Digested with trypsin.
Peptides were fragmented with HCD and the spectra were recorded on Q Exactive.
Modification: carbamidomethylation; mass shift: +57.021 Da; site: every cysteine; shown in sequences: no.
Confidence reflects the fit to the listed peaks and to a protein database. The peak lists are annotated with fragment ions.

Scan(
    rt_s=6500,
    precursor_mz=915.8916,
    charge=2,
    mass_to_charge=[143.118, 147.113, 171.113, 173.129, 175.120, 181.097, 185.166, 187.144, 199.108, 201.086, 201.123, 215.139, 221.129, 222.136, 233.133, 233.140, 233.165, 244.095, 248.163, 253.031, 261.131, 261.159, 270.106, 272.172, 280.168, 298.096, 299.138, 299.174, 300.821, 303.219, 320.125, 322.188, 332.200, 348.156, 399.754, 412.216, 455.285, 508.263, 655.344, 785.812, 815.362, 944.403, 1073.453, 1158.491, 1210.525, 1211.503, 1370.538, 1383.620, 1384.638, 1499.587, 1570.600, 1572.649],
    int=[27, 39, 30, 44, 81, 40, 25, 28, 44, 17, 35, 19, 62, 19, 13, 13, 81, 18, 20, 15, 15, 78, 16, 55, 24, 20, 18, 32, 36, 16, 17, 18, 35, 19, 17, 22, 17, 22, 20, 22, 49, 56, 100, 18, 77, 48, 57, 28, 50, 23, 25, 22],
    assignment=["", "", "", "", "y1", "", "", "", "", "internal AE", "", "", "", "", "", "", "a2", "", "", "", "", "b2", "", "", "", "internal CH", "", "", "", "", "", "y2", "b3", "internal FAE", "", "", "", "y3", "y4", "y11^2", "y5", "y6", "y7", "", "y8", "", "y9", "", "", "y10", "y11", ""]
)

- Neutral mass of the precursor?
  Result 1829.769 Da; calc: (m/z − 1.00728) × 2.

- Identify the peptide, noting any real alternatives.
  LFAECHEECFWFR, 0.99

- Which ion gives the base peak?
  At m/z 1073.453: y7, corresponding to the last 7 residues (EECFWFR), charge 1+.

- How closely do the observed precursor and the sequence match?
  The error is +1.8 ppm, given a calculated m/z of 915.8900.

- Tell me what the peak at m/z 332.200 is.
  m/z 332.200 = b3; the first 3 residues (LFA), charge 1+.